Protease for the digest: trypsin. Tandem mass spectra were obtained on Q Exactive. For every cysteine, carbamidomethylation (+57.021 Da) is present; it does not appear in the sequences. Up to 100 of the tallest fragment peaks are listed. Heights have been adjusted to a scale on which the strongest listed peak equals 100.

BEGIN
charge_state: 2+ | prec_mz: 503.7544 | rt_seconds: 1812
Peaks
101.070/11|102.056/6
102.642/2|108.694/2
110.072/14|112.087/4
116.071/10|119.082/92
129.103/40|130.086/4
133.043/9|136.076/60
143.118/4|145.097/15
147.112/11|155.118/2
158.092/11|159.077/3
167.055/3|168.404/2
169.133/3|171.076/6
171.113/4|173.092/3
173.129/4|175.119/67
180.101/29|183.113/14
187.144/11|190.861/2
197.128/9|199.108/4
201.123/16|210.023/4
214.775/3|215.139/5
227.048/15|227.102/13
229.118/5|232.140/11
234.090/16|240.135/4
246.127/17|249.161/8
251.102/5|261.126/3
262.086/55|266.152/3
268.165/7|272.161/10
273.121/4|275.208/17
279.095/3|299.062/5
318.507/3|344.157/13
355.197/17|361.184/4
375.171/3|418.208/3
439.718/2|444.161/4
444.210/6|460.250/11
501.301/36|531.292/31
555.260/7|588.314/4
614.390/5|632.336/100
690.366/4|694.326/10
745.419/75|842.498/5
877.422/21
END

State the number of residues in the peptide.
9 amino acid residues.

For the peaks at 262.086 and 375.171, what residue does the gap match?
The two peaks differ by 113.085; this matches leucine or isoleucine (L/I), residue mass 113.084.

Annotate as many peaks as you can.
175.119 -> y1; 361.184 -> y3; 460.250 -> y4; 531.292 -> y5; 266.152 -> y5^2+; 632.336 -> y6; 745.419 -> y7; 262.086 -> b2; 375.171 -> b3; 158.092 -> y1-17; 273.121 -> y2-17; 344.157 -> y3-17; 234.090 -> a2; 272.161 -> int TAV; 112.087 -> imm. R-17; 133.043 -> imm. C(cam)

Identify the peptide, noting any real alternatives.
TCITAVADR
Chance of being right: 99%

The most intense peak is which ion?
The signal at m/z 632.336 is annotated y6: the last 6 residues (TAVADR), charge 1+.

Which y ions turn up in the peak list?
y1, y3, y4, y5, y6 and y7.

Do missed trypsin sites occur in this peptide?
Missed cleavages: none.

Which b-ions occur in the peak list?
b2 and b3.